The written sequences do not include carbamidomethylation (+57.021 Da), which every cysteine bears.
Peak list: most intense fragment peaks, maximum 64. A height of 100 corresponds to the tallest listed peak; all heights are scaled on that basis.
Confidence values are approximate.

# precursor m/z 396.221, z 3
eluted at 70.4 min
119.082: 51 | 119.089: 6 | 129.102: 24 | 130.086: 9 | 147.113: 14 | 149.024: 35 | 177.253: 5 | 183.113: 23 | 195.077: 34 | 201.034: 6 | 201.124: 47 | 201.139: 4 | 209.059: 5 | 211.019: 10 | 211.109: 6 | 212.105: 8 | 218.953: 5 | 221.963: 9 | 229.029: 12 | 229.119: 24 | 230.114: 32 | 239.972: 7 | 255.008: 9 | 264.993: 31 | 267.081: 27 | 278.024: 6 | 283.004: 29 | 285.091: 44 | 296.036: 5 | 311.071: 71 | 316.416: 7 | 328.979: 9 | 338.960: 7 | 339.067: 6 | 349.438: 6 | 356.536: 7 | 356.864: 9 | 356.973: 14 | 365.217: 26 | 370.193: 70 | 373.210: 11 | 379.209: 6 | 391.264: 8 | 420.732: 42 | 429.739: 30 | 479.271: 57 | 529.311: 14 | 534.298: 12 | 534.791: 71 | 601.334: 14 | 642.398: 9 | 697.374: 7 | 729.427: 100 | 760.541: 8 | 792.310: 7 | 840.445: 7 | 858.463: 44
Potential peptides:
1. TQVESLRPEK | 0.99
Chemical formula: C50H87N15O18; Cleavages seen: 7 of 9; Source protein: STE20-related kinase adapter protein beta (STRADB, Q9C0K7); Protein positions: 12-21; Organism: Homo sapiens; Observed mass: 1185.641 Da; Order not shown by the fragments: T1-Q2, P8-E9
Peak annotations: 129.10 -> y(1)-H2O, 130.09 -> y(1)-NH3, 147.11 -> y(1), 183.11 -> internal SL-H2O, 201.12 -> internal SL, 211.11 -> internal VE-H2O, 212.11 -> b(2)-H2O, 229.12 -> internal VE, 230.11 -> b(2), 365.22 -> y(6)(2+), 373.21 -> y(3), 420.73 -> y(7)-H2O(2+), 429.74 -> y(7)(2+), 479.27 -> y(8)(2+), 529.31 -> y(4), 534.30 -> y(9)-H2O(2+), 534.79 -> y(9)-NH3(2+), 642.40 -> y(5), 729.43 -> y(6), 858.46 -> y(7)

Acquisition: The biological source of the sample is Homo sapiens. Proteolysis was carried out with trypsin. Precursors were fragmented using HCD.